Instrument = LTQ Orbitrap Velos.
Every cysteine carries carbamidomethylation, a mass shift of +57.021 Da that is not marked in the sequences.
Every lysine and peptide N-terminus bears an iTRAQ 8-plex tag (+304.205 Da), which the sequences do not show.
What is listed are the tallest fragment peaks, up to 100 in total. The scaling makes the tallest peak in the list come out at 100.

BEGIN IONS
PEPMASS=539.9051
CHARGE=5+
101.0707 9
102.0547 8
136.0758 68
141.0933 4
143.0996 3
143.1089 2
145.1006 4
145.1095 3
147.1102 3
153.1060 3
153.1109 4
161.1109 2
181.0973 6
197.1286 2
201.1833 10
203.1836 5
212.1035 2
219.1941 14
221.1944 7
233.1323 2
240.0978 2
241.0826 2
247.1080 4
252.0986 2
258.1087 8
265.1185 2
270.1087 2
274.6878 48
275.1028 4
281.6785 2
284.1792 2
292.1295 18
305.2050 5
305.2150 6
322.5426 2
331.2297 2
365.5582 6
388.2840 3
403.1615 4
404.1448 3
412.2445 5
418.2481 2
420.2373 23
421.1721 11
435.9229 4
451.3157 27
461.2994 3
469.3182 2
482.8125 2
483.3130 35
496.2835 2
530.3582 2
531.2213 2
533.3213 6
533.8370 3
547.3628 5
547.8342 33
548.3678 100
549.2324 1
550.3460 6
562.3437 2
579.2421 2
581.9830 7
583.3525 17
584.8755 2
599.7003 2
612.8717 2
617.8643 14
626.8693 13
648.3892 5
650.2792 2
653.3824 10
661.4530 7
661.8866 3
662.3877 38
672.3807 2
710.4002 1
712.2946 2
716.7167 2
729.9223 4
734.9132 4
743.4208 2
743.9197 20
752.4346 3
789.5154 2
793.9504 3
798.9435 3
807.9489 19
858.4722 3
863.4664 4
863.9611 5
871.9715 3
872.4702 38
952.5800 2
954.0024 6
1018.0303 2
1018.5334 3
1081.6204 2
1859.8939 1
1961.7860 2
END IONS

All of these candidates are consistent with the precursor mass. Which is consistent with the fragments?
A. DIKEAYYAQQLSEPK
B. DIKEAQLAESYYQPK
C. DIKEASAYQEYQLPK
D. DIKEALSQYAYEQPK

Which one? C, DIKEASAYQEYQLPK. Matched b and y ions by option: 8 for A, 8 for B, 20 for C and 8 for D.

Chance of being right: 99%
Annotation: {"imm. Q": 101.07, "imm. E": 102.05, "imm. Y": 136.08, "int(QE-H2O)": 240.10, "int(QE)": 258.11, "y_2++": 274.69, "int(YQ)": 292.13, "cleaved tag": 305.22, "y_3++": 331.23, "int(YQE-H2O)": 403.16, "b_1": 420.24, "int(YQE)": 421.17, "y_1": 451.32, "b_3++": 483.31, "y_2-H2O": 530.36, "b_2": 533.32, "b_4++": 547.83, "y_2": 548.37, "int(QEYQ)": 549.23, "int(KE)": 562.34, "b_5++": 583.35, "b_6-H2O++": 617.86, "b_6++": 626.87, "b_7-H2O++": 653.38, "y_3": 661.45, "b_7++": 662.39, "b_8-H2O++": 734.91, "b_8++": 743.92, "y_4": 789.52, "b_9-H2O++": 798.94, "b_9++": 807.95, "b_10-H2O++": 863.47, "b_10-NH3++": 863.96, "b_10++": 872.47, "y_5": 952.58, "b_11++": 954.00, "b_12++": 1018.03, "b_12++ isotope": 1018.53, "y_6": 1081.62}